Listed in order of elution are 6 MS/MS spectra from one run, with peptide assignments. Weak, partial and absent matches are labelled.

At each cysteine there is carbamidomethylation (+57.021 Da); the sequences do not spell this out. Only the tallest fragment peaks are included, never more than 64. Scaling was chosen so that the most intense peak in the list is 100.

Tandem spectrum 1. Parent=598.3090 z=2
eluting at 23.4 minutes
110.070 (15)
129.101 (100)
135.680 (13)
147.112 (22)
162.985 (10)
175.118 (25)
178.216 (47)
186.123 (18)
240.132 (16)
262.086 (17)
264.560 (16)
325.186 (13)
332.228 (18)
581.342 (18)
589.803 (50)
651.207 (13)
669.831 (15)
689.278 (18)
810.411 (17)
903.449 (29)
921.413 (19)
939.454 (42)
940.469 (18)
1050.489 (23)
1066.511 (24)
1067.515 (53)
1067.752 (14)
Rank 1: KQEMEAFGKK
Reliability: 0.99
Modified residues: none
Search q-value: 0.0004
Measured neutral mass: 1194.603 Da
Explained peaks: 129.101 y1-H2O, 147.112 y1, 240.132 b2-NH3, 332.228 y3, 810.411 y7, 921.413 b8, 939.454 y8, 1050.489 y9-NH3, 1067.515 y9

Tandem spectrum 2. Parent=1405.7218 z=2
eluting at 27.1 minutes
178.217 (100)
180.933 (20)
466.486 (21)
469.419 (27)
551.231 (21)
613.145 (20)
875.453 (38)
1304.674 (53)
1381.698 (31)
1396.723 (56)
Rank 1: unidentified
Measured neutral mass: 2809.429 Da

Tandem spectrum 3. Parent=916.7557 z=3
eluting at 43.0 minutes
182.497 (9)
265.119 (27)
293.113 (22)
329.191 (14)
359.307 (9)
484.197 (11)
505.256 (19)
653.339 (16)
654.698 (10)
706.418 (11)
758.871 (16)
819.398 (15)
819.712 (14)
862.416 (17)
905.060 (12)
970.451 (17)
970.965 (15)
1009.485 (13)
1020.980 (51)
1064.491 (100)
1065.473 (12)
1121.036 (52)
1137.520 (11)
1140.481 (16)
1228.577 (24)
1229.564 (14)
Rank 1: YESQLSTNEEKVDTDDRTEGYLR
Reliability: 0.90
Modified residues: none
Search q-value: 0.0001
Measured neutral mass: 2747.245 Da
Explained peaks: 265.119 a2, 293.113 b2, 505.256 y8(2+), 970.451 y16(2+), 1020.980 y17(2+), 1064.491 y18(2+), 1121.036 y19(2+), 1228.577 y21(2+)

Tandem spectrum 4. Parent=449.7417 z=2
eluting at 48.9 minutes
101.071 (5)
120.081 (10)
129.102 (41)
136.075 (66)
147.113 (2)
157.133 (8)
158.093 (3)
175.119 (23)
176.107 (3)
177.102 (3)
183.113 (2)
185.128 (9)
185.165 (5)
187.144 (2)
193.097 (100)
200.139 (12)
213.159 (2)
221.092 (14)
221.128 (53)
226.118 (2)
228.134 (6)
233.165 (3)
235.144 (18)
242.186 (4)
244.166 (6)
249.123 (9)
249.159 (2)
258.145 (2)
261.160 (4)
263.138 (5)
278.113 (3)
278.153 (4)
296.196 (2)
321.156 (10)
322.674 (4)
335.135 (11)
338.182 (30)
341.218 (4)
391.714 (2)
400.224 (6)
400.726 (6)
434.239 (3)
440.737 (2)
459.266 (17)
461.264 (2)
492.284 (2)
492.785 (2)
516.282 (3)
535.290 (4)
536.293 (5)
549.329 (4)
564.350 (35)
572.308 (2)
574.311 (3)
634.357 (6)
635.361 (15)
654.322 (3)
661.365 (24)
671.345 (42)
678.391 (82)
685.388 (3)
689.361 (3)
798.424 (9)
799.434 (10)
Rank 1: GYNLIYR
Reliability: 0.85
Modified residues: none
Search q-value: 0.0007
Measured neutral mass: 897.469 Da
Explained peaks: 136.075 imm. Y, 158.093 y1-NH3, 175.119 y1, 193.097 a2, 200.139 NL-CO internal, 221.092 b2, 228.134 NL internal, 278.113 YN internal, 321.156 y2-NH3, 335.135 b3, 338.182 y2, 341.218 NLI internal, 434.239 y3-NH3, 440.737 prec-H2O(2+), 564.350 y4, 661.365 y5-NH3, 678.391 y5

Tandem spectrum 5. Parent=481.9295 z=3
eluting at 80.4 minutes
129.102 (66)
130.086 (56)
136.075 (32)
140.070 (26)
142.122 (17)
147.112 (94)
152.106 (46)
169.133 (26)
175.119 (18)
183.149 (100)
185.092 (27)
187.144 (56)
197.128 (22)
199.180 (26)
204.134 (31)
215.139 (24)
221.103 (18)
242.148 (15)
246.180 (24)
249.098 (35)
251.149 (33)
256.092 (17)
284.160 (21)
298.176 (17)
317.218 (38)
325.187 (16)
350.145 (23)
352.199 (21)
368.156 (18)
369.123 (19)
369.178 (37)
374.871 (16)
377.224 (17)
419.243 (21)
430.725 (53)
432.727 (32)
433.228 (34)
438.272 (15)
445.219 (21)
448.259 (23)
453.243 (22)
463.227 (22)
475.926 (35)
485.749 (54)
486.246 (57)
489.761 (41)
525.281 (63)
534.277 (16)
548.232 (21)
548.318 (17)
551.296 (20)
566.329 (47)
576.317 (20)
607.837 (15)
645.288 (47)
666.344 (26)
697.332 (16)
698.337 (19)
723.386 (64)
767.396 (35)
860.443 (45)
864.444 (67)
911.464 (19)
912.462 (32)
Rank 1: QTLIQHFQAMVK
Reliability: 0.99
Modified residues: none
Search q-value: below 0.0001
Measured neutral mass: 1442.767 Da
Explained peaks: 129.102 y1-H2O, 130.086 y1-NH3, 147.112 y1, 246.180 y2, 325.187 b3-H2O, 352.199 b6-H2O(2+), 377.224 y3, 430.725 y7(2+), 438.272 b4-H2O, 448.259 y4, 475.926 prec-H2O(3+), 486.246 y8-NH3(2+), 489.761 b8-H2O(2+), 525.281 b9-H2O(2+), 551.296 y9(2+), 566.329 b5-H2O, 576.317 y5, 607.837 y10(2+), 723.386 y6, 860.443 y7

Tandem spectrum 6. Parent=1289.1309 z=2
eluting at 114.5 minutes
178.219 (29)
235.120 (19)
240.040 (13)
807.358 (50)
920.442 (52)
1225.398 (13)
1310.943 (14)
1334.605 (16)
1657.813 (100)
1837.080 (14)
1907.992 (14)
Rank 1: IEDSQPHIPLIDDTDLEEDAALK
Reliability: 0.60
Measured neutral mass: 2576.247 Da
Explained peaks: 235.120 PH internal, 807.358 b7, 920.442 b8, 1334.605 y12, 1657.813 y15, 1907.992 y17

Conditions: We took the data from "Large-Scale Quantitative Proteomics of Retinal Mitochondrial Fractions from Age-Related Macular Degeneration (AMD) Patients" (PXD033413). The sample comes from Homo sapiens. Conditions of this sample: material: retinal pigment epithelium, organelle-enriched fraction; clinical group: no AMD (Minnesota Grading System stage 1). Protease: trypsin. What were the spectra measured on? Orbitrap Fusion Lumos.